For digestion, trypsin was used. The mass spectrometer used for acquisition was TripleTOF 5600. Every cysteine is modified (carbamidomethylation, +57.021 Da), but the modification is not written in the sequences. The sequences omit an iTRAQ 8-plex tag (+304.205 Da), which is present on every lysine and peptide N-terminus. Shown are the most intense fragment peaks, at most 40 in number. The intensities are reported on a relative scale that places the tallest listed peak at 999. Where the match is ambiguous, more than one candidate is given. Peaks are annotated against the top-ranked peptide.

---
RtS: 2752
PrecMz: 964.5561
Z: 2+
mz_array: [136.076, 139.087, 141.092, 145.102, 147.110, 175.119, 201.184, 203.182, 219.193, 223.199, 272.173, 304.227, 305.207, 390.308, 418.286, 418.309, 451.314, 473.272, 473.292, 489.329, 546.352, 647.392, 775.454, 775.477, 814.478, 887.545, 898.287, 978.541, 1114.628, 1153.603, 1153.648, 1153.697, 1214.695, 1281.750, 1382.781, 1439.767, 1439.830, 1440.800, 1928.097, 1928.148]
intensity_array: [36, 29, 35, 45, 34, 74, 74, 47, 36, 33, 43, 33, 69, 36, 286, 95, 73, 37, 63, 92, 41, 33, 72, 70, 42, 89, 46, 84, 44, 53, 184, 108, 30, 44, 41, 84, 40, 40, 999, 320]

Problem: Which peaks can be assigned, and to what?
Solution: y1+ = 175.119, a1+ = 390.308, b1+ = 418.286, y4+ = 473.292, b2+ = 489.329, b3+ = 546.352, b4+ = 647.392, b5+ = 775.454, y7+ = 814.478, b8+ = 1114.628, y10+ = 1153.648, y12+ = 1382.781, y13+ = 1439.767, p+ = 1928.097

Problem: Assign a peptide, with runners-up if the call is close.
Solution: LAGTQPLEVLEAVQR
P(correct): 0.99

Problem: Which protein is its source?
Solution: Ubiquitin-like modifier-activating enzyme 1 (UBA1, A0ABI7WAR7), residues 693 to 707.

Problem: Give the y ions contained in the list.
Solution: y1, y4, y7, y10, y12 and y13.

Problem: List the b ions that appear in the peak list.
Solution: b1, b2, b3, b4, b5 and b8.

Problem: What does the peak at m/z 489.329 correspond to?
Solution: m/z 489.329 is assigned as b2+, that is, the first 2 residues (LA), charge 1+.